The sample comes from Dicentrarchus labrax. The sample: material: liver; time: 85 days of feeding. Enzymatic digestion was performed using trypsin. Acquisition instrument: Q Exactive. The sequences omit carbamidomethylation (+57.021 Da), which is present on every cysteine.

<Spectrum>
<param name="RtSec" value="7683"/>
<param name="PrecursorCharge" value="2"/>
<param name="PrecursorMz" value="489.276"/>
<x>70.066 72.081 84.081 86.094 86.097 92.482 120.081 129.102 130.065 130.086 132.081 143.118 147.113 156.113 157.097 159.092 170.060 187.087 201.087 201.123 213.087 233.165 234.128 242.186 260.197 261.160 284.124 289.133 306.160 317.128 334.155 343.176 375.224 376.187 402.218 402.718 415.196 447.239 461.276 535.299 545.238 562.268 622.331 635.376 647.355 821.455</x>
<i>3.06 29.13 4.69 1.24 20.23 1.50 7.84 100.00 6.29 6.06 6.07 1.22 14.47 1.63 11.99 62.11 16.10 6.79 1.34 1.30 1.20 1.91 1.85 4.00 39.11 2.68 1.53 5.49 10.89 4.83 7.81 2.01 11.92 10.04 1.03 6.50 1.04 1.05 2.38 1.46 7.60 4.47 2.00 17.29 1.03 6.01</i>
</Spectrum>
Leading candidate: GVWFLDLK
Estimated probability: 0.98
PTMs: none
Molecular formula: C49H72N10O11
Calculated monoisotopic mass: 976.5382 Da
Matched intensity: 83%
Bonds covered: 5 of 7
Neutral mass: 976.537 Da
Residues whose order the peaks leave open: G1-V2, F4-L5
Fragment annotation: {"y1": 147.113, "y2": 260.197, "y3": 375.224, "y5": 635.376, "y6": 821.455, "b2": 157.097, "b3": 343.176, "y1-NH3": 130.086, "y2-H2O": 242.186, "y6-NH3^2": 402.718, "a2": 129.102, "int FL-CO": 233.165, "int FL": 261.160, "int WF-CO": 306.160, "int WF": 334.155, "int FLD": 376.187, "int WFL": 447.239, "int WFLD": 562.268, "V immonium": 72.081, "K-NH3 immonium": 84.081, "L/I immonium": 86.097, "F immonium": 120.081, "W immonium": 159.092}